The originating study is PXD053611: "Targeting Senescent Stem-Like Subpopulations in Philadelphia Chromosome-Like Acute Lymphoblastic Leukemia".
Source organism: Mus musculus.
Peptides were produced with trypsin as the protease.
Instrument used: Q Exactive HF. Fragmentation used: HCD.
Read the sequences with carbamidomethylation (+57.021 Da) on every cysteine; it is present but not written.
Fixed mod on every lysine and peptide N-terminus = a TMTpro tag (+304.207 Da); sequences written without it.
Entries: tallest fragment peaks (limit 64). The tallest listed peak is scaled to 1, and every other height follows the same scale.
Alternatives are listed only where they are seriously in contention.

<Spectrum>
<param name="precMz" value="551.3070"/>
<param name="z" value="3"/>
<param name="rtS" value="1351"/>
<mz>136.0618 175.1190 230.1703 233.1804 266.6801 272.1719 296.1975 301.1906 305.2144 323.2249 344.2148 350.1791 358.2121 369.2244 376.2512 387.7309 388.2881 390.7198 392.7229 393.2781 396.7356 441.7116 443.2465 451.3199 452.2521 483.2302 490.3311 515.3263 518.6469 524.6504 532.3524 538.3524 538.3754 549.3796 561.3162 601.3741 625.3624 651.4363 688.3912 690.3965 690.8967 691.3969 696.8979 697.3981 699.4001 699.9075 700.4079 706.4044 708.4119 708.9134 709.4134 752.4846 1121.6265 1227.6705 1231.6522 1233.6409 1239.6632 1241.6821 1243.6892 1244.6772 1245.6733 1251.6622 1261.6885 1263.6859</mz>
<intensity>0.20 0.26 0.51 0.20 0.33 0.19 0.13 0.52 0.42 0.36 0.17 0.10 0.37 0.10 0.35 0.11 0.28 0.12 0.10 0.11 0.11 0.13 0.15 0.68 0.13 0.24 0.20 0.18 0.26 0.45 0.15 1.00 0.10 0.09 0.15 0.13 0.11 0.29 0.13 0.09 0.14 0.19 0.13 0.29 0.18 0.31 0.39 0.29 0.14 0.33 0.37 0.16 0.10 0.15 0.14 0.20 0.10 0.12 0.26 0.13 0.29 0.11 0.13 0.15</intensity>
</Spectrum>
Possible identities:
* ARS[+79.9663]NSTLSK, confident
Modified residues: phosphorylation on S3 | Monoisotopic mass: 1650.8951 Da | Bonds covered: 7 of 8 | Residues whose order the peaks leave open: N4-S5
Annotated peaks: {"b2^2": 266.6801, "b3-98^2": 301.1906, "whole tag": 305.2144, "b3^2": 350.1791, "b4-98^2": 358.2121, "b1": 376.2512, "b5-18^2": 441.7116, "y1": 451.3199, "b6-98^2": 452.2521, "b2-17": 515.3263, "p-98^3": 518.6469, "b2": 532.3524, "y2": 538.3524, "b3-98": 601.3741, "y3": 651.4363, "y4": 752.4846}